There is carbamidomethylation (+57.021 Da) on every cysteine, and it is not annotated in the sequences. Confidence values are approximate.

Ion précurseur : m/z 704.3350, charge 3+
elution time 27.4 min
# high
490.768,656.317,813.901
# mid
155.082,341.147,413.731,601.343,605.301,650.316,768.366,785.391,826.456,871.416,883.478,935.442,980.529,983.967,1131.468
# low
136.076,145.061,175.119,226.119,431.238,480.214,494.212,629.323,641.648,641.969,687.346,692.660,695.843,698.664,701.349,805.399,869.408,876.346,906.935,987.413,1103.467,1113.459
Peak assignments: no ion series assigned
Suggested sequence: unknown

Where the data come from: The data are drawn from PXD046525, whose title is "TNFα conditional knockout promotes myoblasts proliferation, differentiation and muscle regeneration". Sampled organism(s): Mus musculus. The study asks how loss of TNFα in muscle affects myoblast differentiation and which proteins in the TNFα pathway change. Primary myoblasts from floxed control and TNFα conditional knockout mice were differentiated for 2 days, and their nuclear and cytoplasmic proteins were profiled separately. The sample: material: primary myoblasts; genotype: floxed control (Tnf flox); time: 2 days differentiation; extract: nuclear protein fraction. Protease: trypsin. For these measurements the instrument was Orbitrap Exploris 480 and fragmentation was done by HCD.